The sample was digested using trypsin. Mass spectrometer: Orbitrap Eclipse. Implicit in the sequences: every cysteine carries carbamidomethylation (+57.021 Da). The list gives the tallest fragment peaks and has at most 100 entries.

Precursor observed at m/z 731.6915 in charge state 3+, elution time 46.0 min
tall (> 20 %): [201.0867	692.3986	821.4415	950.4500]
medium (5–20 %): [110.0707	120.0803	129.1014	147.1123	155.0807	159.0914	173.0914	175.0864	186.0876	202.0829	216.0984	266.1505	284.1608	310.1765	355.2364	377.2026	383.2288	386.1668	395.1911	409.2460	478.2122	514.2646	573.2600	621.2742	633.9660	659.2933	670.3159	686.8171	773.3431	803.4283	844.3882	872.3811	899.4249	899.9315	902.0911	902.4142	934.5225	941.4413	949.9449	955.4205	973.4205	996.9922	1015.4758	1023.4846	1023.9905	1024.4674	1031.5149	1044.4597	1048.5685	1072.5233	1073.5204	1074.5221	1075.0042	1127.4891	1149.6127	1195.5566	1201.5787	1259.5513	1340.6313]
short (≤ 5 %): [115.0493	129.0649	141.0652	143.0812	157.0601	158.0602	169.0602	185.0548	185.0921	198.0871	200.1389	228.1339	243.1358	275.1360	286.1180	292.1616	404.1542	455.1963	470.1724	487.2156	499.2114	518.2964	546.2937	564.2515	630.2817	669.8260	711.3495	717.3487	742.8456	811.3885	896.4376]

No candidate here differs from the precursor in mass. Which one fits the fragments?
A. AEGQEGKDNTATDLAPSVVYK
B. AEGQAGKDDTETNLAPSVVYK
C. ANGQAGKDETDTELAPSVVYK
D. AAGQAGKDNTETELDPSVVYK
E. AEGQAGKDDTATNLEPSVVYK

Option E. Matched b and y ion counts: 9 for A, 12 for B, 7 for C, 6 for D and 20 for E.

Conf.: 99%
Fragment ions: 147.1123 y1 +K | 310.1765 y2 +Y | 409.2460 y3 +V | 692.3986 y6 +PSV | 821.4415 y7 +E | 934.5225 y8 +L | 1048.5685 y9 +N | 1149.6127 y10 +T | 996.9922 y19^2 | 201.0867 b2 +AE | 386.1668 b4 +GQ | 872.3811 b9 | 973.4205 b10 +T | 487.2156 b10^2 | 1044.4597 b11 +A | 573.2600 b12^2 +T | 1259.5513 b13 +N | 630.2817 b13^2 | 686.8171 b14^2 +L | 1023.9905 b20^2 | 129.1014 y1-H2O | 803.4283 y7-H2O | 955.4205 b10-H2O | 478.2122 b10-H2O^2 | 1127.4891 b12-H2O | 564.2515 b12-H2O^2 | 621.2742 b13-H2O^2 | 1015.4758 b20-NH3^2 | 173.0914 a2 | 129.0649 internal AG | 185.0921 internal PS | 186.0876 internal GQ | 198.0871 internal TN-H2O | 200.1389 internal NL-CO | 216.0984 internal TN | 228.1339 internal NL | 243.1358 internal LE | 266.1505 internal PSV-H2O | 284.1608 internal PSV | 383.2288 internal PSVV | 546.2937 internal PSVVY